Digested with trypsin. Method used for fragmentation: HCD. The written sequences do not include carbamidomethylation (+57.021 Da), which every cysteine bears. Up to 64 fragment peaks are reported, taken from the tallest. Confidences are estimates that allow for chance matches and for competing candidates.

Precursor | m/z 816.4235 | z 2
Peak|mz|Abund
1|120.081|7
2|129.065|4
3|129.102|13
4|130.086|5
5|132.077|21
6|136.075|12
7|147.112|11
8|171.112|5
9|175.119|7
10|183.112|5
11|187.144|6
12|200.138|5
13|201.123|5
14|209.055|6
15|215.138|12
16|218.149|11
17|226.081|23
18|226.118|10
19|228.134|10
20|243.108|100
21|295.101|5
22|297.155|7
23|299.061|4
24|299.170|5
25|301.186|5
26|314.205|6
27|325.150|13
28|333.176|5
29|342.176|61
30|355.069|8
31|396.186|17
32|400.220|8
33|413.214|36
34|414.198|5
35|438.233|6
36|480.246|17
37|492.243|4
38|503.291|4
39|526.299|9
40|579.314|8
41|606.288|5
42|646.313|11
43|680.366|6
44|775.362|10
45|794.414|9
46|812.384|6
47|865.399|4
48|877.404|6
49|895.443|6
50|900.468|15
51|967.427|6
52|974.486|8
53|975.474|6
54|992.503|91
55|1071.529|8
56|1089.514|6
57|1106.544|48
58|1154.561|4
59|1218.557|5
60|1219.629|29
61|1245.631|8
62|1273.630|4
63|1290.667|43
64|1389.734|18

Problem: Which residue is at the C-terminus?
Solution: Residue: lysine (K).

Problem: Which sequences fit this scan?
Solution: NQVALNPTNTVFDAK 0.99

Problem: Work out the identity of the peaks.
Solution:
  120.081 imm F
  129.102 y1-18
  130.086 y1-17
  147.112 y1
  171.112 internal VA
  200.138 y2-18
  201.123 y2-17
  218.149 y2
  226.081 b2-17
  228.134 internal QV
  243.108 b2
  299.170 internal QVA
  325.150 b3-17
  333.176 y3
  342.176 b3
  396.186 b4-17
  413.214 b4
  414.198 internal PTNT
  480.246 y4
  526.299 b5
  579.314 y5
  680.366 y6
  895.443 y8
  974.486 y9-18
  975.474 y9-17
  992.503 y9
  1089.514 y10-17
  1106.544 y10
  1219.629 y11
  1273.630 y12-17
  1290.667 y12
  1389.734 y13

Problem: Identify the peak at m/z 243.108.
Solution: m/z 243.108 is b2: the first 2 residues (NQ), charge 1+.

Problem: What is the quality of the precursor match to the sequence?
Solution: Theory gives m/z 816.4230; the error is then +0.6 ppm.